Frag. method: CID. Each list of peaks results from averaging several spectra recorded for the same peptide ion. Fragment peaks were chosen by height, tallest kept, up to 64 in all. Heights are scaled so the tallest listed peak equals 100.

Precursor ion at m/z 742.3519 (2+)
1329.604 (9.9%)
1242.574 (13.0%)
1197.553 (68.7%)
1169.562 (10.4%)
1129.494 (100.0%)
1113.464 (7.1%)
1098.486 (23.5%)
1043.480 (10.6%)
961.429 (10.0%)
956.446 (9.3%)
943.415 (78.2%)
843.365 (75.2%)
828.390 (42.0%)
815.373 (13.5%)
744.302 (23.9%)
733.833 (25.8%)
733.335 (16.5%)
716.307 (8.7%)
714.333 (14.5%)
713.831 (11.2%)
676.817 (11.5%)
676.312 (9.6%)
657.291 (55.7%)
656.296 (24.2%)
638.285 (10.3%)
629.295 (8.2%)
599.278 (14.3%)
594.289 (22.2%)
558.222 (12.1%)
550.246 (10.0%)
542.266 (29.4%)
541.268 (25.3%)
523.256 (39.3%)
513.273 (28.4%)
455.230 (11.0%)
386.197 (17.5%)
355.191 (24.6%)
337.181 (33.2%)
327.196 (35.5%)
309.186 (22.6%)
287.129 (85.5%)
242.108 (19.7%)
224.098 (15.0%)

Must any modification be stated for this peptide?
No modifications to list.

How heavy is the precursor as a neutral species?
1482.689 Da, i.e. (m/z − 1.00728) × 2.

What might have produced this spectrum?
GPSIWDSFAHVPGN (0.99)

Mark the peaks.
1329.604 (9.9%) y12
1242.574 (13.0%) y11
1197.553 (68.7%) b11
1169.562 (10.4%) a11
1129.494 (100.0%) y10
1113.464 (7.1%) ?
1098.486 (23.5%) b10
1043.480 (10.6%) ?
961.429 (10.0%) b9
956.446 (9.3%) ?
943.415 (78.2%) y9
843.365 (75.2%) ?
828.390 (42.0%) y8
815.373 (13.5%) ?
744.302 (23.9%) ?
733.833 (25.8%) precursor-NH3++
733.335 (16.5%) precursor-H2O++
716.307 (8.7%) ?
714.333 (14.5%) y13++ isotope
713.831 (11.2%) y13++
676.817 (11.5%) b13++ isotope
676.312 (9.6%) b13++
657.291 (55.7%) ?
656.296 (24.2%) b6
638.285 (10.3%) b6-H2O
629.295 (8.2%) ?
599.278 (14.3%) b11++
594.289 (22.2%) y6
558.222 (12.1%) ?
550.246 (10.0%) ?
542.266 (29.4%) ?
541.268 (25.3%) b5
523.256 (39.3%) y5
513.273 (28.4%) a5
455.230 (11.0%) int. FAHV
386.197 (17.5%) y4
355.191 (24.6%) b4
337.181 (33.2%) b4-H2O
327.196 (35.5%) a4
309.186 (22.6%) ?
287.129 (85.5%) y3
242.108 (19.7%) b3
224.098 (15.0%) b3-H2O

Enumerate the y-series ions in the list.
y3, y4, y5, y6, y8, y9, y10, y11, y12 and y13.

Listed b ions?
b3, b4, b5, b6, b9, b10, b11 and b13.

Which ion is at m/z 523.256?
m/z 523.256 is assigned as y5, that is, the last 5 residues (HVPGN), charge 1+.

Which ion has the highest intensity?
The peak at m/z 1129.494 is assigned to y10, which represents the last 10 residues (WDSFAHVPGN), charge 1+.